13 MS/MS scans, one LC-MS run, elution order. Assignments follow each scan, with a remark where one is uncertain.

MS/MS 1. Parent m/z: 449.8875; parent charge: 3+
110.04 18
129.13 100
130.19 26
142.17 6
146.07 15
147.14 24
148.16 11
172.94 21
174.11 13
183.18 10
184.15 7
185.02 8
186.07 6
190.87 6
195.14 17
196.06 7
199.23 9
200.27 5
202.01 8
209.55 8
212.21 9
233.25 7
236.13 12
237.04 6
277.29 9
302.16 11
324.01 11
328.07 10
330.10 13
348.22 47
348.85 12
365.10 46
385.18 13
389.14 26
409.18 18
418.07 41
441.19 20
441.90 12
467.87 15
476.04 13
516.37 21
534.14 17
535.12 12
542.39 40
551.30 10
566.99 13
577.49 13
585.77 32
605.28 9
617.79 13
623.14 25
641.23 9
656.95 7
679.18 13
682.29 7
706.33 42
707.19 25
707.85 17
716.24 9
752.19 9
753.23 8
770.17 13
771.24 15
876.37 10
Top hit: not identified

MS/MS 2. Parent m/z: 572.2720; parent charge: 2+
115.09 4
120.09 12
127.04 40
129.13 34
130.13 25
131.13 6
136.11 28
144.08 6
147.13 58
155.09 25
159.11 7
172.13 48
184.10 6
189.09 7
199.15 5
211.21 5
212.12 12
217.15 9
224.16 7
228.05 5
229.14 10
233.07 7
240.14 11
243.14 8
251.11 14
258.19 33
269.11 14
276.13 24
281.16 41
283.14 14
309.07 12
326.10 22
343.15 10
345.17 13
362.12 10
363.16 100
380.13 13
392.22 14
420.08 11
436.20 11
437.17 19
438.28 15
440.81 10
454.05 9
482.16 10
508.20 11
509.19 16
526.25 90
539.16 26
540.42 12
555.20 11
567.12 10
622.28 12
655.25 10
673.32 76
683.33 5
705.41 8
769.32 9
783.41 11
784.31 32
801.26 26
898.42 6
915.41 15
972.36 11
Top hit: GNGNKFYSEK, probability 0.90
Backbone bonds with an ion: 8 of 9
Residues whose order the peaks leave open: G1-N2
Fragment matches:
Imm-F 120.09
y1-18 129.13
Imm-Y 136.11
a2 144.08
y1 147.13
b2-17 155.09
b2 172.13
b3-18 211.21
b3-17 212.12
b3 229.14
y2 276.13
b4-17 326.10
b4 343.15
y3-18 345.17
y3 363.16
y4-18 508.20
y4-17 509.19
y4 526.25
y5-18 655.25
y5 673.32
y6-18 783.41
y6 801.26
y7-17 898.42
y7 915.41
y8 972.36

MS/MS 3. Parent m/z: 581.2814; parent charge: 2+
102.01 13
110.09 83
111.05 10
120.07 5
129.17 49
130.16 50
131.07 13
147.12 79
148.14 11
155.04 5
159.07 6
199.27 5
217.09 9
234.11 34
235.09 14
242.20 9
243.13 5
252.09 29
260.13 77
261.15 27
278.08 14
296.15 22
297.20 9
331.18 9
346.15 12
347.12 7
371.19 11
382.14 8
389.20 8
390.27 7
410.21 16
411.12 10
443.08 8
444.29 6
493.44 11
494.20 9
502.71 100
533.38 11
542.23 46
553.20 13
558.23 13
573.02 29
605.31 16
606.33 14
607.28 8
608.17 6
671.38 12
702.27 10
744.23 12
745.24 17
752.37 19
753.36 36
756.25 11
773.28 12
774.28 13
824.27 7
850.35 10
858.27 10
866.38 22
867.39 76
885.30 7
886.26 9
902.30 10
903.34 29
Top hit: GTHNFSEELK, probability 0.98
Backbone bonds with an ion: 7 of 9
Residues whose order the peaks leave open: G1-T2, S6-E7
Fragment matches:
Imm-H 110.09
Imm-F 120.07
y1-18 129.17
y1 147.12
b2 159.07
y2-18 242.20
y2 260.13
b3-18 278.08
b3 296.15
y3-18 371.19
a4 382.14
y3 389.20
b4 410.21
y8^2+ 502.71
y5 605.31
y6 752.37
b7-17 756.25
b7 773.28
y7 866.38
b8-17 885.30
b8 902.30

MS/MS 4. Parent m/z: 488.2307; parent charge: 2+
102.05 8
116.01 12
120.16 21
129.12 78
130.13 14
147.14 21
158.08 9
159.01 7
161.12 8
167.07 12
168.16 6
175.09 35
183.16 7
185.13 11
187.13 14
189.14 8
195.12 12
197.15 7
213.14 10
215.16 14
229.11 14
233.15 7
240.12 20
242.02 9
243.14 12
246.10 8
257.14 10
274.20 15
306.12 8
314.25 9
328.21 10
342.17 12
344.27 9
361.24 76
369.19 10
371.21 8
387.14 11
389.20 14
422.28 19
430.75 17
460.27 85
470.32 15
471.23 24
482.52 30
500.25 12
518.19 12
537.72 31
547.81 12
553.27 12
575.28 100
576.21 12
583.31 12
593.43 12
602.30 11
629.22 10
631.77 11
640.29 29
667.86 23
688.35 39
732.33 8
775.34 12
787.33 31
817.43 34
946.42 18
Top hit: no confident match

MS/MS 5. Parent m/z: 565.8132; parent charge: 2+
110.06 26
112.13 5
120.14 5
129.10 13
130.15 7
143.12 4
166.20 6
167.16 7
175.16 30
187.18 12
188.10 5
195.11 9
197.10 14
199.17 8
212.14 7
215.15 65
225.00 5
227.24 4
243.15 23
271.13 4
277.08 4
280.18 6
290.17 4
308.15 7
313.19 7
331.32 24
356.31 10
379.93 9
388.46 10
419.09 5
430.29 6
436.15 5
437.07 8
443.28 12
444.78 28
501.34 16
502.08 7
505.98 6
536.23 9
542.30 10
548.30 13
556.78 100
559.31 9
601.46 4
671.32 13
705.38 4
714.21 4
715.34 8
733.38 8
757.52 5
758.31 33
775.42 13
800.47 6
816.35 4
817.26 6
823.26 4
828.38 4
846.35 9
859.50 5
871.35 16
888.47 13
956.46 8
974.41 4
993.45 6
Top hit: ELISDLERR, probability 0.90
Backbone bonds with an ion: 6 of 8
Residues whose order the peaks leave open: D5-E7
Fragment matches:
y1 175.16
a2 215.15
b2 243.15
y2-18 313.19
y2 331.32
b3 356.31
y6^2+ 388.46
b4 443.28
y7^2+ 444.78
y8^2+ 501.34
p-18^2+ 556.78
b6 or y5-17 671.32
y6-17 758.31
y6 775.42
b7 800.47
y7 888.47
b8 956.46

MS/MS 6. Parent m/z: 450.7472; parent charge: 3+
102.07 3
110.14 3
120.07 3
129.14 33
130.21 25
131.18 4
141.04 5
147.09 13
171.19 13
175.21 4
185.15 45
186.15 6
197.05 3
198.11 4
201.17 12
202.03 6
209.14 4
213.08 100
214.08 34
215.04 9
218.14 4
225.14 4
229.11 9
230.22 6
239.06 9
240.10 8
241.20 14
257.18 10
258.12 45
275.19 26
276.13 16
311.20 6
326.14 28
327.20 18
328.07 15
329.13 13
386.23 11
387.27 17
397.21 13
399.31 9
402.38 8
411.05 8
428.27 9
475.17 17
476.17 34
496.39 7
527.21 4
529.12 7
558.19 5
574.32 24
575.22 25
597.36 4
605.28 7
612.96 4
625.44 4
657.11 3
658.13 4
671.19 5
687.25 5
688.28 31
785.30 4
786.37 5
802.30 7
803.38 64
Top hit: not identified

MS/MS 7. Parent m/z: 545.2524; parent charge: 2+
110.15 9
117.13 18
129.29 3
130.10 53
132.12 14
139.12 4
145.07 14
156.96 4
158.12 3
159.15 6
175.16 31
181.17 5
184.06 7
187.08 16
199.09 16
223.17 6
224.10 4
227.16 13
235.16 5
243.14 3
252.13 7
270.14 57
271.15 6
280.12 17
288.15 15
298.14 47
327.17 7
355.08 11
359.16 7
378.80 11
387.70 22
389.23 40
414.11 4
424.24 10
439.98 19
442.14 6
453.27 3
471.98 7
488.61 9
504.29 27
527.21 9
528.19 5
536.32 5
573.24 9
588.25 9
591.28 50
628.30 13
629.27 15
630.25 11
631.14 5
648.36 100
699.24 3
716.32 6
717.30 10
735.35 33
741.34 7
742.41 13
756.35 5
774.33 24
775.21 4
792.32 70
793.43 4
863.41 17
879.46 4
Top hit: not identified

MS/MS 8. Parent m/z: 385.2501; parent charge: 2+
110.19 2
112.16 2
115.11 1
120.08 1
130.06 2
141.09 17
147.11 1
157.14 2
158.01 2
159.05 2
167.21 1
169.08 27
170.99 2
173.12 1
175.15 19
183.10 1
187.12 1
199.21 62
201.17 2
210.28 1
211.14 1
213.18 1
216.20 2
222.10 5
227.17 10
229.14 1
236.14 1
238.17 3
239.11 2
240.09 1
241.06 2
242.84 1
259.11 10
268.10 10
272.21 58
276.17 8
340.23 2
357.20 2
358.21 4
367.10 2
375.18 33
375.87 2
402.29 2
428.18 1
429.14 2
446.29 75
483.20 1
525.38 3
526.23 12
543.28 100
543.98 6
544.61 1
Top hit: LIPAVTR, probability 0.90
Backbone bonds with an ion: 5 of 6
Residues whose order the peaks leave open: none
Fragment matches:
y1 175.15
a2 199.21
b2 227.17
y2-17 259.11
y5^2+ 272.21
y2 276.17
y3-18 357.20
y3-17 358.21
y3 375.18
y4 446.29
y5-18 525.38
y5-17 526.23
y5 543.28

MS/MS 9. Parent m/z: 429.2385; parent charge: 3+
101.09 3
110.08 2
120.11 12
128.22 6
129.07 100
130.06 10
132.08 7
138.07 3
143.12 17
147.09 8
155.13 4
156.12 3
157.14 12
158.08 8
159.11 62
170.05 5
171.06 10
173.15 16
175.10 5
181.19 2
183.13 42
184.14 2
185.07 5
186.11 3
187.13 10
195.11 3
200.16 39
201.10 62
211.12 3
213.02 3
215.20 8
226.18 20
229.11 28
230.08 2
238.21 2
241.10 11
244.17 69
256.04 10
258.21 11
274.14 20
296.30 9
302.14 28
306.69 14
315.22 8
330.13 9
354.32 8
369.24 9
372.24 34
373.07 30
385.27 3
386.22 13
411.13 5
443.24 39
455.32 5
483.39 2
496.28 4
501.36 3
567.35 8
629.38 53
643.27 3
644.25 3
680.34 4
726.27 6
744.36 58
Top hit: AASKPALC[Carbamidomethyl]LEPK as its M+1 isotope, probability 0.30
Fragment matches:
y1-18 129.07
b2 143.12
y1 147.09
y3^2+ 187.13
y2-18 226.18
y2 244.17
a4 330.13

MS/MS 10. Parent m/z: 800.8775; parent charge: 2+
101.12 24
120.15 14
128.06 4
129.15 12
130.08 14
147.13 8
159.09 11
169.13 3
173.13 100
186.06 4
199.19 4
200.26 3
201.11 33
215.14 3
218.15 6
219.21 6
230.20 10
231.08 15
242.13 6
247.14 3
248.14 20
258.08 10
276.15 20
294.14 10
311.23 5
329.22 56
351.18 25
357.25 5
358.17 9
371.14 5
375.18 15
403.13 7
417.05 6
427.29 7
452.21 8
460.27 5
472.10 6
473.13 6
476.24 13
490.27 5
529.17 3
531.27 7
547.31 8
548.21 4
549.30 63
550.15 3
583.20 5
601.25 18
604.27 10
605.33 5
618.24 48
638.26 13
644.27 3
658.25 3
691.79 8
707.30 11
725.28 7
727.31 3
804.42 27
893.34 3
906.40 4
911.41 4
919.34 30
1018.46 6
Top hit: not identified

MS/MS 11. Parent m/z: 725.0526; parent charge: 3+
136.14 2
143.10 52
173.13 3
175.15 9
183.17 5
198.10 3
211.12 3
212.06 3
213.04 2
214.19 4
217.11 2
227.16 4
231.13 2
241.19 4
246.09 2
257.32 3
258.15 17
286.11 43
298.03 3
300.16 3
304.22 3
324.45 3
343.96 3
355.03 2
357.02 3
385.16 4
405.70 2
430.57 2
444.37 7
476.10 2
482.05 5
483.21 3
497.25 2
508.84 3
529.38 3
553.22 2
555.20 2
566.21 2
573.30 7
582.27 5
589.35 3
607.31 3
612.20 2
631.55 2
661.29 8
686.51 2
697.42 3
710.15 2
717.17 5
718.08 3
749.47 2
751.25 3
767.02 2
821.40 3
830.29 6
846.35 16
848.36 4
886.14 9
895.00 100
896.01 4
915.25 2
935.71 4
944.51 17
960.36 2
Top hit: no confident match

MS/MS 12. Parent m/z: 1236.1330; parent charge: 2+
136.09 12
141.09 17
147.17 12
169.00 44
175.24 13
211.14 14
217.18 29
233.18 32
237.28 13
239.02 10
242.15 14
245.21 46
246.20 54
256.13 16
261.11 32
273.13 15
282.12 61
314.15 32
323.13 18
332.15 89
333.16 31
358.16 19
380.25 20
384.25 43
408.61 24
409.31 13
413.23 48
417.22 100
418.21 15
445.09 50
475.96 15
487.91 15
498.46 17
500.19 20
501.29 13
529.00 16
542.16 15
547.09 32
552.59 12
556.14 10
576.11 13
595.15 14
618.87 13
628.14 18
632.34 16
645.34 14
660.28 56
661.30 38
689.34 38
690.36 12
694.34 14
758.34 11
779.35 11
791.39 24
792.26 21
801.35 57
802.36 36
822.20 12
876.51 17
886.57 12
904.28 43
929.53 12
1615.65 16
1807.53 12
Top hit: YPALPFPASQYIPPQPSIEEAR, probability 0.90
Backbone bonds with an ion: 10 of 21
Residues whose order the peaks leave open: Y1-P2, P7-Y11, I12-P14, P16-E20
Fragment matches:
y1 175.24
a2 233.18
y2 246.20
b2 261.11
b3-18 314.15
b3 332.15
y3-17 358.16
a4 417.22
b4 445.09
b5 542.16
y11^2+ 618.87
b6 689.34
b6 13C 690.36
a7 758.34
y7 801.35
y7 13C 802.36
y8 929.53

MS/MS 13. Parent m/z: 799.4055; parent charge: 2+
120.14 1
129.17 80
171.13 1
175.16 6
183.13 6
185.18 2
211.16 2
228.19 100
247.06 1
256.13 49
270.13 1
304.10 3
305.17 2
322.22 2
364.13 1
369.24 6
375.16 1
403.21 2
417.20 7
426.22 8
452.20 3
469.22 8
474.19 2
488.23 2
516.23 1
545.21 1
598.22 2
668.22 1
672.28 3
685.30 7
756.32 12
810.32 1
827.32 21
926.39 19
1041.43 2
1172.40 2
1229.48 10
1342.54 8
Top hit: not identified

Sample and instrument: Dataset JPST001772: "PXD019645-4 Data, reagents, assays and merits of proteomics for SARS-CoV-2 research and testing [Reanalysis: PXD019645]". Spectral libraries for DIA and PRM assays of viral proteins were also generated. Cell lysates digested, fractionated, analysed by LC-MS/MS on an Orbitrap Fusion Lumos. The protease here was trypsin. The instrument in this experiment was Orbitrap Fusion Lumos. Fragment tolerance: 0.5 m/z.